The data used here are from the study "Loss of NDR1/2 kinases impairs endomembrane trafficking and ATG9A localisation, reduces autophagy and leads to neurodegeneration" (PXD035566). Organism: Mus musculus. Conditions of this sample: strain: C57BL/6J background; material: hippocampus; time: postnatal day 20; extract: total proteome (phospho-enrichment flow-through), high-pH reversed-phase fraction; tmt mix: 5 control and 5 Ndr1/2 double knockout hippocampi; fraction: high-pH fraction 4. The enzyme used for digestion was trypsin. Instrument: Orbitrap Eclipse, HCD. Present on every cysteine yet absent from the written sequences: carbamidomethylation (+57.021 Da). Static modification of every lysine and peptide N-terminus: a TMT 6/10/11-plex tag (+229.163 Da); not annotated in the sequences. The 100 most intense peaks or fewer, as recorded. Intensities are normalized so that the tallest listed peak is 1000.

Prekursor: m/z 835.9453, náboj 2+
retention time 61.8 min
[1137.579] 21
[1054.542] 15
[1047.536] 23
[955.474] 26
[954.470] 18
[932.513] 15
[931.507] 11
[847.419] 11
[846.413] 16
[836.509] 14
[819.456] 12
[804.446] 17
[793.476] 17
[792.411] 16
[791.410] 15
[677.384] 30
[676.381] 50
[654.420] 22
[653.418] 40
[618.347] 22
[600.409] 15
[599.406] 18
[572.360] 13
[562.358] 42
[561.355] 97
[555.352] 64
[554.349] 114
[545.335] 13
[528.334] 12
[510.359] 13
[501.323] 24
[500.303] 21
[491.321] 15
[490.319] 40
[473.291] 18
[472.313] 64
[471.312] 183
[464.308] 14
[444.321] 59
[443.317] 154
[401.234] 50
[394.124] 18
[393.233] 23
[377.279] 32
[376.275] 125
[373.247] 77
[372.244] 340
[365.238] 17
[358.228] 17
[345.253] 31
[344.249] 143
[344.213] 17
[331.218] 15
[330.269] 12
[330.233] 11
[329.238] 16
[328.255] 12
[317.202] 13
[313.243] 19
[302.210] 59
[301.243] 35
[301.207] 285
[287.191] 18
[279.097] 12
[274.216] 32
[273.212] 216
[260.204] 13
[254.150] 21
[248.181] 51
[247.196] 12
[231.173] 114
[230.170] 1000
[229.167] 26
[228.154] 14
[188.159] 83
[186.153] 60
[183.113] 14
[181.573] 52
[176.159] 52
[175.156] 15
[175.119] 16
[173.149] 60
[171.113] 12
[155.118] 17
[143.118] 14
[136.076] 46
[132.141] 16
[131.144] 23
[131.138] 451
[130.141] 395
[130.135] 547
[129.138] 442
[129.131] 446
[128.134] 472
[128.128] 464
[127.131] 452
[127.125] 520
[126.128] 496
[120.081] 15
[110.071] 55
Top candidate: AAVM[Oxidation]VYDDANK, 99%
Mods: oxidation on M4; Elemental formula: C67[13C]8H121N15[15N]2O23S; Error: +0.6 ppm; Explained intensity: 87%; Bond coverage: 10 of 10; Protein's organism: Mus musculus; Neutral mass: 1669.876 Da; Residues whose order the peaks leave open: none
Assignments:
ion	m/z
y1 +K	376.275
y2 +N	490.319
y3 +A	561.355
y4 +D	676.381
y5 +D	791.410
y6 +Y	954.470
b1 +A	301.207
b2 +A	372.244
b3 +V	471.312
b4 +M[Oxidation]	618.347
y2-NH3	473.291
b4-CH4SO	554.349
b5-CH4SO	653.418
b7-CH4SO	931.507
a1	273.212
a2	344.249
a3	443.317
internal-AV-CO	143.118
internal-AV	171.113
internal-YD	279.097
internal-YDD	394.124
immonium Y	136.076
cleaved tag	230.170
reporter ion	126.128
reporter ion	127.125
reporter ion	127.131
reporter ion	128.128
reporter ion	128.134
reporter ion	129.131
reporter ion	129.138
reporter ion	130.135
reporter ion	130.141
reporter ion	131.138
reporter ion	131.144
reporter ion 13C	132.141
cleaved tag 13C	231.173
a1 13C	274.216
b1 13C	302.210
a2 13C	345.253
b2 13C	373.247
y1 13C	377.279
a3 13C	444.321
b3 13C	472.313
y2 13C	491.321
b4-CH4SO 13C	555.352
y3 13C	562.358
b5-CH4SO 13C	654.420
y4 13C	677.384